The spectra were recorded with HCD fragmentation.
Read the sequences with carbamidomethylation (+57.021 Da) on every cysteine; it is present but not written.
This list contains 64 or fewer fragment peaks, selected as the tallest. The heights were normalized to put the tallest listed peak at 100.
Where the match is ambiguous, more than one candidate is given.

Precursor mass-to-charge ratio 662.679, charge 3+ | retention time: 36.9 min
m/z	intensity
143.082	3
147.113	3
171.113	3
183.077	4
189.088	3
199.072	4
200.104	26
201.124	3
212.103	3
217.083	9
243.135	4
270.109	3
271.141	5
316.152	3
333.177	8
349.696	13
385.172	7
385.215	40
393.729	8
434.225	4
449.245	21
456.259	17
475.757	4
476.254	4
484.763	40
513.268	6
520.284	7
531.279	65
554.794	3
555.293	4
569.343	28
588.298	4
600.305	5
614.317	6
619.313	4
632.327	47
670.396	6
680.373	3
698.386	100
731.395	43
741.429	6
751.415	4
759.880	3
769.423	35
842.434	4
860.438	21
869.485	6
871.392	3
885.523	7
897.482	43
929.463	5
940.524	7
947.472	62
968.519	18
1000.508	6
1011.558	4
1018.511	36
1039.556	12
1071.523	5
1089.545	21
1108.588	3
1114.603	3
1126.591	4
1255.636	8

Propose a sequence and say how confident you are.
RVAELEAQAASEVTPTGEK
ID confidence: near certain
Other possibilities: none

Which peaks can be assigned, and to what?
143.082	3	AA internal
147.113	3	y1
171.113	3	VA internal
183.077	4	unassigned
189.088	3	SE-CO internal
199.072	4	SE-H2O internal
200.104	26	AQ internal
201.124	3	VT internal
212.103	3	unassigned
217.083	9	SE internal
243.135	4	EL internal
270.109	3	unassigned
271.141	5	AQA internal
316.152	3	y3-NH3
333.177	8	y3
349.696	13	b6^2
385.172	7	PTGE internal
385.215	40	b7^2
393.729	8	unassigned
434.225	4	y4
449.245	21	b8^2
456.259	17	b4
475.757	4	b9-H2O^2
476.254	4	b9-NH3^2
484.763	40	b9^2
513.268	6	y5-H2O
520.284	7	b10^2
531.279	65	y5
554.794	3	b11-H2O^2
555.293	4	b11-H2O^2 isotope
569.343	28	b5
588.298	4	unassigned
600.305	5	y12-H2O^2
614.317	6	y6-H2O
619.313	4	b12-H2O^2
632.327	47	y6
670.396	6	unassigned
680.373	3	b6-H2O
698.386	100	b6
731.395	43	y7
741.429	6	a7
751.415	4	b7-H2O
759.880	3	unassigned
769.423	35	b7
842.434	4	y8-H2O
860.438	21	y8
869.485	6	a8
871.392	3	unassigned
885.523	7	unassigned
897.482	43	b8
929.463	5	y9-H2O
940.524	7	a9
947.472	62	y9
968.519	18	b9
1000.508	6	unassigned
1011.558	4	a10
1018.511	36	y10
1039.556	12	b10
1071.523	5	unassigned
1089.545	21	y11
1108.588	3	b11-H2O
1114.603	3	unassigned
1126.591	4	b11
1255.636	8	b12

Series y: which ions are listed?
y1, y3, y4, y5, y6, y7, y8, y9, y10 and y11.

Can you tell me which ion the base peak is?
m/z: 698.386 | Ion: b6 | Description: the first 6 residues (RVAELE), charge 1+